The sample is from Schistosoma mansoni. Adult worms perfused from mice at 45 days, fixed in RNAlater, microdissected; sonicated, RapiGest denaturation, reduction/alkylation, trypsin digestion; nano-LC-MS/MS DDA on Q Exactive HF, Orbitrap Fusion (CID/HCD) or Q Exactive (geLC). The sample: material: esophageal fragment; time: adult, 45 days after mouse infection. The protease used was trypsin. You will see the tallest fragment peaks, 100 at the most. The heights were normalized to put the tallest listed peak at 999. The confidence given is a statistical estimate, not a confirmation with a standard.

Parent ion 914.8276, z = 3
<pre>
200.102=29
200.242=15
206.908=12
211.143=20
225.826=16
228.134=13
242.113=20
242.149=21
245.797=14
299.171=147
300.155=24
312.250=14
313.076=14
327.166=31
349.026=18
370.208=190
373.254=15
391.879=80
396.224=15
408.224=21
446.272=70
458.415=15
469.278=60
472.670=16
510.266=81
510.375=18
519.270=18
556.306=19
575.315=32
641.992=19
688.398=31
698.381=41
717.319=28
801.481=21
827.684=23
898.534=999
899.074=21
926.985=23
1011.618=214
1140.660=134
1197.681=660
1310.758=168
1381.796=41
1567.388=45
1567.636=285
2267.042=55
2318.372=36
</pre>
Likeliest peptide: AVQAVSAAFEGATGTALGEIPLIEASIR (0.99)
Chemical formula: C121H200N32O40
Monoisotopic mass: 2741.4600 Da
Mass error: +0.4 ppm
Intensity explained: 75%
Ion assignments: 446.272 = y4 | 575.315 = y5 | 688.398 = y6 | 801.481 = y7 | 898.534 = y8 | 1011.618 = y9 | 1140.660 = y10 | 1197.681 = y11 | 1310.758 = y12 | 1381.796 = y13 | 299.171 = b3 | 370.208 = b4 | 469.278 = b5 | 556.306 = b6 | 698.381 = b8 | 200.102 = int. QA | 211.143 = int. IP | 228.134 = int. VQ | 242.149 = int. ALG | 300.155 = int. LGE